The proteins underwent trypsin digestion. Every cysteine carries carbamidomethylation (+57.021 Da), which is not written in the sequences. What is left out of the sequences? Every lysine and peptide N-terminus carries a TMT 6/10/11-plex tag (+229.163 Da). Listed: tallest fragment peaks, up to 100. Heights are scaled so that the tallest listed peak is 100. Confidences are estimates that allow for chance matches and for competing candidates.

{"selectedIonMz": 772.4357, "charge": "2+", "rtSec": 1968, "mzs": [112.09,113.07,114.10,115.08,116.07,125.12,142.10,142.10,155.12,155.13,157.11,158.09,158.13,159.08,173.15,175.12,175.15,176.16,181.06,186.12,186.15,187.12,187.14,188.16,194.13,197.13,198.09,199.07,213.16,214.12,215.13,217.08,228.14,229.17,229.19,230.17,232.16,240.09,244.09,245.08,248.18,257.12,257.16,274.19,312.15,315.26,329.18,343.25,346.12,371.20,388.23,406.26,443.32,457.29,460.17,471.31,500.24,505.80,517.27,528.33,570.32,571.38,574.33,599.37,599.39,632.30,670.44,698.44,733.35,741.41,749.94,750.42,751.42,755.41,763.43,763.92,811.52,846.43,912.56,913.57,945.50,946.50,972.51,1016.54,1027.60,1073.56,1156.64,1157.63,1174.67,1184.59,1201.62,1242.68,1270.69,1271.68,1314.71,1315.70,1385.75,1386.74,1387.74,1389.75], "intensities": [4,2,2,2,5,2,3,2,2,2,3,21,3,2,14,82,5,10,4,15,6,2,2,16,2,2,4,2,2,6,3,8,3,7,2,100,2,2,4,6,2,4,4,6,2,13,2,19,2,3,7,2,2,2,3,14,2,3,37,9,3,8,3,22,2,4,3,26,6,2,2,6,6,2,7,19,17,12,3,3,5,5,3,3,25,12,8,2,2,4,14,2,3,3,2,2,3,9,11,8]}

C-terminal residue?
R (arginine).

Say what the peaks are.
y1 +R = 175.12; y2 +V = 274.19; y3 +N = 388.23; y4 +E = 517.27; y5 +D = 632.30; y6 +T = 733.35; y7 +L = 846.43; y8 +V = 945.50; y9 +A = 1016.54; y10 +G = 1073.56; y11 +Q = 1201.62; b1 +L = 343.25; b2 +Q = 471.31; b3 +G = 528.33; b4 +A = 599.37; b5 +V = 698.44; b6 +L = 811.52; b7 +T = 912.56; b8 +D = 1027.60; b9 +E = 1156.64; b10 +N = 1270.69; y1-H2O = 157.11; y1-NH3 = 158.09; y2-NH3 = 257.16; y3-NH3 = 371.20; y4-NH3 = 500.24; y11-NH3 = 1184.59; a1 = 315.26; a2 = 443.32; a4 = 571.38; a5 = 670.44; a10 = 1242.68; prec-H2O++ = 763.43; prec-NH3++ = 763.92; int(NV-CO) = 186.12; int(TD-H2O) = 199.07; int(VL) = 213.16; int(NV) = 214.12; int(TD) = 217.08; int(GAV) = 228.14; int(EN) = 244.09; int(DE) = 245.08; int(QGA) = 257.12; int(TDE) = 346.12; int(TDEN) = 460.17; immonium R-NH3 = 112.09; tag ion = 230.17; b7 iso1 = 913.57; y8 iso1 = 946.50

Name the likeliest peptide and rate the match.
LQGAVLTDENVR
Probability correct: 99%

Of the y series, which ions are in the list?
y1, y2, y3, y4, y5, y6, y7, y8, y9, y10 and y11.